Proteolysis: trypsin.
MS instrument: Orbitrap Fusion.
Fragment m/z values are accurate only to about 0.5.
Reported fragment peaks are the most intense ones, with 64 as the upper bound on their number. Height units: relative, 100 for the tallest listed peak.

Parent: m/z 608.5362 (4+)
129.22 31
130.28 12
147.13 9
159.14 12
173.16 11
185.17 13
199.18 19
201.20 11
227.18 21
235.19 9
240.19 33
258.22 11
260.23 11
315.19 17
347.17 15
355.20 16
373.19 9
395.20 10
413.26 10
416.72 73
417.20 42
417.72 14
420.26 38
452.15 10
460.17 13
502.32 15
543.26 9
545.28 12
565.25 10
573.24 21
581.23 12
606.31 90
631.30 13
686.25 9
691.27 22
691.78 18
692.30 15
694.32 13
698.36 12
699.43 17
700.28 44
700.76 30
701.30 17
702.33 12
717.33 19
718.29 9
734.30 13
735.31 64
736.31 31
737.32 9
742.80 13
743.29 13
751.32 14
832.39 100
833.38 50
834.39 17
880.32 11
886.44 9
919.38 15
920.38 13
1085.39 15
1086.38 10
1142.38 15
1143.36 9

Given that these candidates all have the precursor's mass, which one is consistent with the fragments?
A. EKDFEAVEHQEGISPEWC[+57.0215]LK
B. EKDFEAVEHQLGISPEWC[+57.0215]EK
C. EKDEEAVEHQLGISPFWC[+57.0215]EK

Choice A (EKDFEAVEHQEGISPEWC[+57.0215]LK).

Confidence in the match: confident
Explained peaks: y1 at 147.13, Imm-W at 159.14, b2 at 258.22, y2 at 260.23, b3-H2O at 355.20, b3 at 373.19, y6^2 at 416.72, y3 at 420.26, y7^2 at 460.17, b9^2 at 543.26, y9^2 at 545.28, y4 at 606.31, b5-H2O at 631.30, b12-H2O^2 at 691.27, b12^2 at 700.28, y5-H2O at 717.33, y5 at 735.31, y5+i at 736.31, y12^2 at 742.80, y6 at 832.39, y6+i at 833.38, y7 at 919.38, b9 at 1085.39